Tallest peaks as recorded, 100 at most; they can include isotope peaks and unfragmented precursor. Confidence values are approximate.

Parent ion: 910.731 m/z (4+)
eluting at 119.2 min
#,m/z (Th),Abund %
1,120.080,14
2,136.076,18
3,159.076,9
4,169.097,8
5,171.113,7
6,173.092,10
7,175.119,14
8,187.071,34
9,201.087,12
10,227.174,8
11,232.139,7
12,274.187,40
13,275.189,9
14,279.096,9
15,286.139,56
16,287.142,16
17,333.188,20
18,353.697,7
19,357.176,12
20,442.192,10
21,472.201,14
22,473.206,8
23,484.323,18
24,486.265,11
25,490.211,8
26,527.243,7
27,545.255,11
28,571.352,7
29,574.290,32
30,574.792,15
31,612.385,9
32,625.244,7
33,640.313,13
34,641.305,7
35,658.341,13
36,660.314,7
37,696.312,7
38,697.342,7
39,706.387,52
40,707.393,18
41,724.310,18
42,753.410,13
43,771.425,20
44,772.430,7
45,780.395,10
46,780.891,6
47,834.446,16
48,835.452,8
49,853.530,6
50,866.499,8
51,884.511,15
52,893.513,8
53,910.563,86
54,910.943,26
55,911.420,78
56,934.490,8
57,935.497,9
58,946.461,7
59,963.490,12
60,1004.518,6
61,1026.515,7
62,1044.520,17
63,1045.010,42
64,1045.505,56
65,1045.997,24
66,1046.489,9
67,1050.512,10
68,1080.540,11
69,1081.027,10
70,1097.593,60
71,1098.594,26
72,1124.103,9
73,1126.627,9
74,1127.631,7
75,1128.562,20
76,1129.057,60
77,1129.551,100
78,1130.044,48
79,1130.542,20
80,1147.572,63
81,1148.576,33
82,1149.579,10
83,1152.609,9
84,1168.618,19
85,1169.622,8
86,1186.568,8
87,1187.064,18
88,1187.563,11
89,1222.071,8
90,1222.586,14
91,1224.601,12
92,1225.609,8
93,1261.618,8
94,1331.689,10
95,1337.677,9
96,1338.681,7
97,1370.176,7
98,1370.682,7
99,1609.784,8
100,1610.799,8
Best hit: AESGSLLLIPTAEGHLGGALYGLGTNPSEQPYITGR
Chance of being right: 0.90
PTMs: none | Molecular formula: C161H255N43O53 | Calculated monoisotopic mass: 3638.8580 Da | Neutral mass: 3638.895 Da
Peaks accounted for: 175.119: y(1) +R; 232.139: y(2) +G; 333.188: y(3) +T; 706.387: y(6) +PYI; 353.697: y(6)^2; 834.446: y(7) +Q; 963.490: y(8) +E; 1050.512: y(9) +S; 1147.572: y(10) +P; 574.290: y(10)^2; 1261.618: y(11) +N; 201.087: b(2) +AE; 545.255: b(6); 658.341: b(7) +L; 771.425: b(8) +L; 884.511: b(9) +I; 946.461: y(8)-17; 1129.551: y(10)-18; 1370.176: y(27)-17^2; 527.243: b(6)-18; 753.410: b(8)-18; 866.499: b(9)-18; 935.497: b(20)-18^2; 173.092: a(2); 442.192: int. PSEQ; 136.076: Y immonium; 574.792: y(10)^2+i; 707.393: y(6)+i; 772.430: b(8)+i; 835.452: y(7)+i; 1148.576: y(10)+i; 1149.579: y(10)+2i; 1370.682: y(27)-17^2+i
Likely co-fragmented peptide: GEVADPAPTMGDWTNHLSTLFPDVR (3+, m/z 909.43): 187.071: b(2); 274.187: y(2); 286.139: b(3); 357.176: b(4); 472.201: b(5); 486.265: y(4)

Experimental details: The peptides result from digestion with trypsin. Instrument: Orbitrap Exploris 480 (fragmentation by HCD).